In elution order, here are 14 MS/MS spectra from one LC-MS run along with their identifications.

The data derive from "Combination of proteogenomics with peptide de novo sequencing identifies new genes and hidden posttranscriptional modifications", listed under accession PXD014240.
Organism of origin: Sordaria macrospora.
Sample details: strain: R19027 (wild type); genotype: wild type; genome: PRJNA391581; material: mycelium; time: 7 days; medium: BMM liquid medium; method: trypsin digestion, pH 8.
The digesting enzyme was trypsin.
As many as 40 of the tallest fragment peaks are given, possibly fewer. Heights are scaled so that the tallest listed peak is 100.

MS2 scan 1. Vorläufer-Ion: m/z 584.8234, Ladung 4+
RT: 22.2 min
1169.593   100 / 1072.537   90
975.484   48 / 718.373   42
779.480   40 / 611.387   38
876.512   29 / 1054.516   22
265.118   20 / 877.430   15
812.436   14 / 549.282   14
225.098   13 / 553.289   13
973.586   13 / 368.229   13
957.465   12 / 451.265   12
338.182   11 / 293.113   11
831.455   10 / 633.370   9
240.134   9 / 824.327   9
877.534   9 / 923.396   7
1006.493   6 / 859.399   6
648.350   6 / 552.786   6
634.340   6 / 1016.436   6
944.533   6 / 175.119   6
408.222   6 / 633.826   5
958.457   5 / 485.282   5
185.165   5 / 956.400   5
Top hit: QQSSTSTVRPPPPPPPAPAAKPK
Est. probability: 90%
Also possible: n/a
Mods: none | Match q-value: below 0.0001 | Observed mass: 2335.264 Da | Order not shown by the fragments: Q1-R9, P16-A17, P18-K23
Fragment assignments:
mz,ion
611.39,y6
779.48,y8
973.59,y10
975.48,b9
1072.54,b10
1169.59,b11
633.83,b12^2
944.53,y19-H2O^2
957.47,b9-H2O
958.46,b9-NH3
1054.52,b10-H2O
240.13,internal APA
368.23,internal PAAK
408.22,internal PAPAA

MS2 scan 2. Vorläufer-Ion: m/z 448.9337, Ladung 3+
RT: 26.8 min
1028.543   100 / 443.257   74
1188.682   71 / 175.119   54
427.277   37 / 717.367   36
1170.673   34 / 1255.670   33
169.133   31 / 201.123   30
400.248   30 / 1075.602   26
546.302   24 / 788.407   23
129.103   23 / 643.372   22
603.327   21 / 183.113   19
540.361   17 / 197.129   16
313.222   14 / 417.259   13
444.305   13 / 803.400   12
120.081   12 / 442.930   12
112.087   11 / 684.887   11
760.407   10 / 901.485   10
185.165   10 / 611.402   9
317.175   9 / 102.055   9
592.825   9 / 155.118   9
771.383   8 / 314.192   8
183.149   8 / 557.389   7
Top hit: RLFEGNALIRR
Est. probability: 99%
Also possible: n/a
Mods: none | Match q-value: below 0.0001 | Observed mass: 1343.779 Da | Order not shown by the fragments: I9-R10
Fragment assignments:
mz,ion
175.12,y1
444.31,y3
557.39,y4
400.25,y7^2
1075.60,y9
1188.68,y10
417.26,b3
546.30,b4
603.33,b5
717.37,b6
788.41,b7
901.49,b8
1170.67,b10
314.19,y2-NH3
427.28,y3-NH3
540.36,y4-NH3
611.40,y5-NH3
771.38,b7-NH3
760.41,a7
442.93,prec-H2O^3
443.26,prec-NH3^3
102.06,E immonium
112.09,R-NH3 immonium
120.08,F immonium

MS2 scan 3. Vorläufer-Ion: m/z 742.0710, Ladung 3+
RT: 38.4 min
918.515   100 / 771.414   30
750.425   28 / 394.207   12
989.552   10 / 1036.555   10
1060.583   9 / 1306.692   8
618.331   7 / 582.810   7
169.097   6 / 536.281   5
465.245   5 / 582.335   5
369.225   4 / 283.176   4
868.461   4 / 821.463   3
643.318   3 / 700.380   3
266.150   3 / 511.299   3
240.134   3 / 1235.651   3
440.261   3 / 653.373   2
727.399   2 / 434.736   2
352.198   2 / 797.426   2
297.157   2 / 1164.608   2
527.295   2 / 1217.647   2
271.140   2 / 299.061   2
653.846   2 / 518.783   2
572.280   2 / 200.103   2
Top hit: KPAGFGAAAPPAQAAPAPAAAAPPR
Est. probability: 99%
Also possible: n/a
Mods: none | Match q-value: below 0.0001 | Observed mass: 2223.191 Da | Order not shown by the fragments: K1-A8, P11-A12, P23-R25
Fragment assignments:
mz,ion
369.23,y3
440.26,y4
511.30,y5
582.34,y6
653.37,y7
750.43,y8
821.46,y9
918.52,y10
989.55,y11
1060.58,y12
727.40,y16^2
700.38,b8
771.41,b9
868.46,b10
434.74,b10^2
1036.56,b12
518.78,b12^2
1164.61,b13
582.81,b13^2
1235.65,b14
618.33,b14^2
1306.69,b15
653.85,b15^2
352.20,y3-NH3
169.10,b4-NH3^2
271.14,b6-NH3^2
1217.65,b14-H2O
200.10,internal AQ
240.13,internal AAP
266.15,internal APP
297.16,internal PAQ
394.21,internal PPAQ
465.25,internal PPAQA
536.28,internal PPAQAA

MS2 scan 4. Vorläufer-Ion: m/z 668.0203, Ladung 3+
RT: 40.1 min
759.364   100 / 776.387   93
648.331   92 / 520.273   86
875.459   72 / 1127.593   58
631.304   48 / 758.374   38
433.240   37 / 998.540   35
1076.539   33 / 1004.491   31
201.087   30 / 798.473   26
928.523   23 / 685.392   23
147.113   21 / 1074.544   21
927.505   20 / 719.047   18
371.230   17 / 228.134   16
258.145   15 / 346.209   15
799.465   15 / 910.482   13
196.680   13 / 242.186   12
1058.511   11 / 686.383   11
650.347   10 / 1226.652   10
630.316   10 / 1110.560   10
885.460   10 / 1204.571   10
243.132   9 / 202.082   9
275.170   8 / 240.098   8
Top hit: LKEISNLEAEVQQSSAQK
Est. probability: 99%
Also possible: n/a
Mods: none | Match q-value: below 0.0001 | Observed mass: 2001.039 Da | Order not shown by the fragments: L1-K2, I4-N6
Fragment assignments:
mz,ion
147.11,y1
275.17,y2
346.21,y3
433.24,y4
520.27,y5
648.33,y6
776.39,y7
875.46,y8
1004.49,y9
1204.57,y11
242.19,b2
371.23,b3
685.39,b6
798.47,b7
927.51,b8
998.54,b9
1127.59,b10
1226.65,b11
258.15,y2-NH3
630.32,y6-H2O
631.30,y6-NH3
758.37,y7-H2O
759.36,y7-NH3
1058.51,y10-NH3
910.48,b8-NH3
1110.56,b10-NH3
201.09,internal EA
202.08,internal SN
228.13,internal NL
243.13,internal EI

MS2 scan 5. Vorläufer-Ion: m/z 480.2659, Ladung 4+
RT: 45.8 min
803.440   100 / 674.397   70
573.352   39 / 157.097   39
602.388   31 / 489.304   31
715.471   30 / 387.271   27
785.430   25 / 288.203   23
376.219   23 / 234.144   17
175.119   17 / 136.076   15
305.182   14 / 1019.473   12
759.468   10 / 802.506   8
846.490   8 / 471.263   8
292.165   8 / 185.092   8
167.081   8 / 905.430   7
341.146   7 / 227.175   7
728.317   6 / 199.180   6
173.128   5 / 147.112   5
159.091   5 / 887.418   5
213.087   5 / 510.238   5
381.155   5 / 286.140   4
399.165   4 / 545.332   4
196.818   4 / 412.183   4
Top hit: YKPQDATTNPSLILAASK
Est. probability: 90%
Also possible: n/a
Mods: none | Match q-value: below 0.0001 | Observed mass: 1917.034 Da | Order not shown by the fragments: Y1-K2, P3-T8
Fragment assignments:
mz,ion
147.11,y1
234.14,y2
305.18,y3
376.22,y4
489.30,y5
602.39,y6
715.47,y7
802.51,y8
292.17,b2
905.43,b8
1019.47,b9
510.24,b9^2
887.42,b8-H2O
341.15,internal PQD
412.18,internal PQDA
136.08,Y immonium

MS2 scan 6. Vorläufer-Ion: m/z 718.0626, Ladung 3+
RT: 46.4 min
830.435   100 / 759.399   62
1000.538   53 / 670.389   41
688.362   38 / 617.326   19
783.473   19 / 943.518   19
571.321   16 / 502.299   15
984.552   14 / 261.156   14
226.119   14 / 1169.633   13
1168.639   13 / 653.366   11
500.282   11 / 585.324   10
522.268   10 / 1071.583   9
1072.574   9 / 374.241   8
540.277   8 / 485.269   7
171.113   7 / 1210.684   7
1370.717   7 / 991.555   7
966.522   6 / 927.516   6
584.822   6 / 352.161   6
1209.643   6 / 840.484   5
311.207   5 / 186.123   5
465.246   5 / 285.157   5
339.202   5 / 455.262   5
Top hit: TGKNVAVIGSGPAGLAAADQLNK
Est. probability: 99%
Also possible: n/a
Mods: none | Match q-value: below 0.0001 | Observed mass: 2151.166 Da | Order not shown by the fragments: T1-V5, N22-K23
Fragment assignments:
mz,ion
261.16,y2
374.24,y3
502.30,y4
617.33,y5
688.36,y6
759.40,y7
830.44,y8
943.52,y9
1000.54,y10
1071.58,y11
1168.64,y12
584.82,y12^2
500.28,b5
571.32,b6
670.39,b7
783.47,b8
840.48,b9
927.52,b10
984.55,b11
1209.64,b14
485.27,y4-NH3
653.37,b7-NH3
455.26,b10-H2O^2
966.52,b11-H2O
171.11,internal VA
186.12,internal GK
226.12,internal GPA
285.16,internal NVA
339.20,internal PAGL
1169.63,y12 M+1

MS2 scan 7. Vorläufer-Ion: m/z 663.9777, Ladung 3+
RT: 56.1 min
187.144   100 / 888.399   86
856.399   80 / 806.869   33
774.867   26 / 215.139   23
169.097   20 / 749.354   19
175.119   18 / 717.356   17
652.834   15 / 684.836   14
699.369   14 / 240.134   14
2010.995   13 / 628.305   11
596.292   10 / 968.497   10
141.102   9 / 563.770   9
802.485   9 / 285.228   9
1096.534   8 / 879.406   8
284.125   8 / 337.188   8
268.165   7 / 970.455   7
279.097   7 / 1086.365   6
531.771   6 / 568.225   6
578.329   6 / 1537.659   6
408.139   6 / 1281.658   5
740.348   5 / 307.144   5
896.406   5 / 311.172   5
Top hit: TLYDELEVTEGM(ox)RFDR
Est. probability: 90%
Also possible: n/a
Mods: oxidation on M12 | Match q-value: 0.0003 | Observed mass: 1988.911 Da | Order not shown by the fragments: T1-L2, L6-E7, V8-G11, M12-D15
Fragment assignments:
mz,ion
175.12,y1
740.35,y5
563.77,y9^2
684.84,y11^2
749.35,y12^2
806.87,y13^2
888.40,y14^2
215.14,b2
531.77,y9-CH4SO^2
652.83,y11-CH4SO^2
717.36,y12-CH4SO^2
774.87,y13-CH4SO^2
856.40,y14-CH4SO^2
187.14,a2
279.10,internal YD
408.14,internal YDE

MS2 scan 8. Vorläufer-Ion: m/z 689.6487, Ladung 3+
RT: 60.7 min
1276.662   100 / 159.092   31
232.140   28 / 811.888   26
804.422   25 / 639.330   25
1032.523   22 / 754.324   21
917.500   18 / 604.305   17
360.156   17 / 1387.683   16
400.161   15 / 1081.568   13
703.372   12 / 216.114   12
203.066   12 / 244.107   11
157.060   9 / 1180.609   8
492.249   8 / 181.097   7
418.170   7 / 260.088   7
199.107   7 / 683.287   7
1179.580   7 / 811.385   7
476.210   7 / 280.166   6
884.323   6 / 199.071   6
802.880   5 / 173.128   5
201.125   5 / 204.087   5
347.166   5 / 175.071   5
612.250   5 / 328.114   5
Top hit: SDGWDTEPFDLTVKEDGR
Est. probability: 99%
Also possible: n/a
Mods: none | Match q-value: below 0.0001 | Observed mass: 2065.924 Da | Order not shown by the fragments: S1-D2, D5-E7, G17-R18
Fragment assignments:
mz,ion
232.14,y2
347.17,y3
476.21,y4
604.31,y5
703.37,y6
804.42,y7
917.50,y8
1032.52,y9
1179.58,y10
1276.66,y11
811.39,y14^2
203.07,b2
260.09,b3
1387.68,y12-H2O
802.88,y14-NH3^2
175.07,a2
173.13,internal TV-CO
201.13,internal TV
216.11,internal GW-CO
244.11,internal GW
360.16,internal PFD
159.09,W immonium

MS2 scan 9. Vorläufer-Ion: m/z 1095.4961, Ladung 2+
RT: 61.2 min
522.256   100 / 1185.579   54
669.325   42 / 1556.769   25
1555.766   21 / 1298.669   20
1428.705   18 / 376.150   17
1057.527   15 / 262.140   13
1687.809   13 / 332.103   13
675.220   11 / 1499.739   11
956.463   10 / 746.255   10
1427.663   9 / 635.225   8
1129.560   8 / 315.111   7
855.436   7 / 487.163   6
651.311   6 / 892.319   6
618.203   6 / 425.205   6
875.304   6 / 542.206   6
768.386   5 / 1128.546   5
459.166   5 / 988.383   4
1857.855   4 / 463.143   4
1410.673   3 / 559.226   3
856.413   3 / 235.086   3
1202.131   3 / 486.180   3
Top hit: ATC(cam)GNMGAEIGATTSVFPYDK
Est. probability: 99%
Also possible: n/a
Mods: carbamidomethylation on C3 | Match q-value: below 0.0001 | Observed mass: 2188.978 Da | Order not shown by the fragments: A1-C3, G4-M6, G7-E9, D20-K21
Fragment assignments:
mz,ion
262.14,y2
425.21,y3
522.26,y4
669.33,y5
768.39,y6
855.44,y7
956.46,y8
1057.53,y9
1128.55,y10
1185.58,y11
1298.67,y12
1555.77,y15
1857.86,y18
635.23,b6
892.32,b9
651.31,y5-H2O
1410.67,y13-NH3
315.11,b3-H2O
486.18,b5-H2O
487.16,b5-NH3
618.20,b6-NH3
675.22,b7-NH3
746.26,b8-NH3
875.30,b9-NH3
988.38,b10-NH3
332.10,internal C(cam)GN
376.15,internal PYD
463.14,internal C(cam)GNM
1556.77,y15 M+1

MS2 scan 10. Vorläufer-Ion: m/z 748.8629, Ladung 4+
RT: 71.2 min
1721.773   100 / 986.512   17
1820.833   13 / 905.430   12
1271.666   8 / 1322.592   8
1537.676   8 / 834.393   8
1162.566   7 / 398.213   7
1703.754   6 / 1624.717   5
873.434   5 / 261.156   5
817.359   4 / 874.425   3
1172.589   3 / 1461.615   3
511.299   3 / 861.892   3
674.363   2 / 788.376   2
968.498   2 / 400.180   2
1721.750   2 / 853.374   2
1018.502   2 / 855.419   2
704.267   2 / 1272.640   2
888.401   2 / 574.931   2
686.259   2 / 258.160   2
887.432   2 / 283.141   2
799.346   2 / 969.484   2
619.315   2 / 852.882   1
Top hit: VVLDTGSSNLWVPSSQC(cam)GSIAC(cam)YLHNK
Est. probability: 99%
Also possible: n/a
Mods: carbamidomethylation on C17 and carbamidomethylation on C22 | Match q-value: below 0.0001 | Observed mass: 2991.422 Da | Order not shown by the fragments: V1-N9, S15-Q16, G18-S19, N26-K27
Fragment assignments:
mz,ion
261.16,y2
398.21,y3
511.30,y4
674.36,y5
834.39,y6
905.43,y7
1018.50,y8
1162.57,y10
1322.59,y11
1537.68,y13
1624.72,y14
1721.77,y15
1820.83,y16
873.43,b9
986.51,b10
1172.59,b11
1271.67,b12
817.36,y6-NH3
888.40,y7-NH3
1703.75,y15-H2O
852.88,y15-NH3^2
855.42,b9-H2O
968.50,b10-H2O
969.48,b10-NH3
400.18,internal PSSQ

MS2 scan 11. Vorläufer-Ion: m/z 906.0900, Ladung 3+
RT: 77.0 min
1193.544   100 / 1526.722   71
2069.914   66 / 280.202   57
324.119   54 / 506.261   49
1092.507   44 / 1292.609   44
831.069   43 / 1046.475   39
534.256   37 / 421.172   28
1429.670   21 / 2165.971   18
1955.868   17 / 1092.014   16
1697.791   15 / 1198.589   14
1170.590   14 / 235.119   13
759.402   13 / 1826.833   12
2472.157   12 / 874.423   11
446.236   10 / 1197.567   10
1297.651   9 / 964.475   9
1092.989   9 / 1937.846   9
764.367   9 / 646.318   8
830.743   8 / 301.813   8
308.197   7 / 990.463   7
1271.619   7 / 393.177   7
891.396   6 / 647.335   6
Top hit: (pyro)-QDPPILNEEGNPHVFGDDIAEAAER
Est. probability: 99%
Also possible: n/a
Mods: cyclisation to pyroglutamate on the N-terminus | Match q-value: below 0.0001 | Observed mass: 2715.248 Da | Order not shown by the fragments: Q1-P3, G10-N11, G16-D17, A20-E21, A22-R25
Fragment assignments:
mz,ion
446.24,y4
646.32,y6
759.40,y7
874.42,y8
1046.48,y10
1193.54,y11
1292.61,y12
1429.67,y13
1526.72,y14
1697.79,y16
1826.83,y17
1955.87,y18
2069.91,y19
324.12,b3
421.17,b4
534.26,b5
647.34,b6
1937.85,y18-H2O
2165.97,y20-NH3
393.18,a4
506.26,a5
235.12,internal PH
308.20,internal PPI

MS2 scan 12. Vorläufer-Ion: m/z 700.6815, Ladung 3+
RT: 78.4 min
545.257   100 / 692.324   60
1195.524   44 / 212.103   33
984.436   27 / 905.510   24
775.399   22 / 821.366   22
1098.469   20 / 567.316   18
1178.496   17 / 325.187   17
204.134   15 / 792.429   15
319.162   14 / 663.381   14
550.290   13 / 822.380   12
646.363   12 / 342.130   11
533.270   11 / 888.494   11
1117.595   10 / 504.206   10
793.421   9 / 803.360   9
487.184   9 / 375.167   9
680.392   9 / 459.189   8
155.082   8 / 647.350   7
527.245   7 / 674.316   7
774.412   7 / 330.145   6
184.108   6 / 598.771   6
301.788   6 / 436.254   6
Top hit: GPAPLNLEIPNYEFPEDGK
Est. probability: 99%
Also possible: n/a
Mods: none | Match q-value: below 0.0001 | Observed mass: 2099.023 Da | Order not shown by the fragments: G1-P2, A3-L5, N6-L7, P15-E16, G18-K19
Fragment assignments:
mz,ion
204.13,y2
319.16,y3
545.26,y5
692.32,y6
821.37,y7
984.44,y8
1098.47,y9
1195.52,y10
155.08,b2
436.25,b5
663.38,b7
792.43,b8
905.51,b9
527.25,y5-H2O
674.32,y6-H2O
803.36,y7-H2O
1178.50,y10-NH3
533.27,b6-NH3
646.36,b7-NH3
774.41,b8-H2O
775.40,b8-NH3
184.11,internal PN-CO
212.10,internal PN
325.19,internal PLN
342.13,internal PED
375.17,internal PNY
504.21,internal PNYE
567.32,internal PLNLE

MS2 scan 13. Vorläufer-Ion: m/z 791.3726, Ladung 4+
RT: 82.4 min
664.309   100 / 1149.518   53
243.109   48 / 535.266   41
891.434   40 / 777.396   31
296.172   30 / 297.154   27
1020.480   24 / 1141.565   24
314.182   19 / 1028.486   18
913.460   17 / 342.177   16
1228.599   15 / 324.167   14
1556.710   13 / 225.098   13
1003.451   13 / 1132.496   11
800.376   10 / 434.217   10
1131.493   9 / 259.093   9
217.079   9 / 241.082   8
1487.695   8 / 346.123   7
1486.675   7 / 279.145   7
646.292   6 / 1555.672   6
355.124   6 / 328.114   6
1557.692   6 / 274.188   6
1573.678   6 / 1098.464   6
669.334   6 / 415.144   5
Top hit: ANGVPLFSSHMIDLSEESVEENIETC(cam)VR
Est. probability: 90%
Also possible: n/a
Mods: carbamidomethylation on C26 | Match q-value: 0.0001 | Observed mass: 3161.461 Da | Order not shown by the fragments: A1-G3, P5-V19, V27-R28
Fragment assignments:
mz,ion
274.19,y2
434.22,y3
535.27,y4
664.31,y5
777.40,y6
891.43,y7
1020.48,y8
1149.52,y9
243.11,b3
342.18,b4
646.29,y5-H2O
1003.45,y8-NH3
1132.50,y9-NH3
225.10,b3-H2O
324.17,b4-H2O
314.18,a4
241.08,internal EE-H2O
259.09,internal EE
328.11,internal SEE-H2O
346.12,internal SEE
669.33,internal PLFSSH

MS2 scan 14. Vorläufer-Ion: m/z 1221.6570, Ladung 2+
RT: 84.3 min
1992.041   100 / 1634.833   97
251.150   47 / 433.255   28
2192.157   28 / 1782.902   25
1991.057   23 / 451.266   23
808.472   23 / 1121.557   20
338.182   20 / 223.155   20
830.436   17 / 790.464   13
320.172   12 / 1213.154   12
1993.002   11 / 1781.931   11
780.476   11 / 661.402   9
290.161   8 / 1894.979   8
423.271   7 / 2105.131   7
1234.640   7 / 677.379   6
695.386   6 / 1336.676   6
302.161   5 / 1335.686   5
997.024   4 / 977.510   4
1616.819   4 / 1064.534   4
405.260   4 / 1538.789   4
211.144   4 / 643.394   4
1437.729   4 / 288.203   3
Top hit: HLSLPLFPTTTIGSFPQTSEIR
Est. probability: 99%
Also possible: n/a
Mods: none | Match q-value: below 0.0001 | Observed mass: 2441.299 Da | Order not shown by the fragments: H1-L2, P8-T10, P16-E20, I21-R22
Fragment assignments:
mz,ion
288.20,y2
830.44,y7
977.51,y8
1064.53,y9
1121.56,y10
1234.64,y11
1335.69,y12
1634.83,y15
1894.98,y17
1992.04,y18
2105.13,y19
2192.16,y20
251.15,b2
338.18,b3
451.27,b4
661.40,b6
808.47,b7
1616.82,y15-H2O
320.17,b3-H2O
433.26,b4-H2O
643.39,b6-H2O
790.46,b7-H2O
223.16,a2
423.27,a4
780.48,a7
211.14,internal LP